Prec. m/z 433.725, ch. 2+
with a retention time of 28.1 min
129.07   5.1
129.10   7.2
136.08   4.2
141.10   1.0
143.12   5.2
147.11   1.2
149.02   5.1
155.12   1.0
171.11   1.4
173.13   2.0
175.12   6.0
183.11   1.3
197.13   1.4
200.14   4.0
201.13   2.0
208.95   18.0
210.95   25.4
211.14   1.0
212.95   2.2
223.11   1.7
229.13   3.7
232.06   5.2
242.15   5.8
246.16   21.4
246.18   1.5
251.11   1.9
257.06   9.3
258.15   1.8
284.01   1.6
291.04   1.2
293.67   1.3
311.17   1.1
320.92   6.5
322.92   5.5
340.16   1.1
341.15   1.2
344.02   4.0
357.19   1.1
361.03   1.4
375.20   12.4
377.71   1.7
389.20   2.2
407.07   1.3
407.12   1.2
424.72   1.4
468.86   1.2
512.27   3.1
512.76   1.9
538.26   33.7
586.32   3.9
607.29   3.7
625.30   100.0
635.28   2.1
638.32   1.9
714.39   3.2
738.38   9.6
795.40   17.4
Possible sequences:
#1 AGLSYEAR (99%)
Modified residues: none | Elemental formula: C37H59N11O13 | Monoisotopic mass: 865.4294 Da | From protein: Zinc finger protein 644 (ZNF644, Q9H582) | Residues: 989-996 | Measured neutral mass: 865.435 Da
Annotation:
y1+ 175.12
y2+ 246.16
y3+ 375.20
y4+ 538.26
y5+ 625.30
y6+ 738.38
y7+ 795.40
b2+ 129.07
b3+ 242.15
y2-NH3+ 229.13
y3-H2O+ 357.19
y5-H2O+ 607.29
y7-H2O++ 389.20
b4-H2O+ 311.17
precursor-H2O++ 424.72
int. GL-CO 143.12
int. GL 171.11
int. LS-CO 173.13
int. LS-H2O 183.11
int. LS 201.13
int. SY-CO 223.11
int. SY 251.11
int. GLS 258.15
Y immonium 136.08

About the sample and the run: Taxon: Homo sapiens. The protease here was trypsin. How were the ions fragmented? By HCD.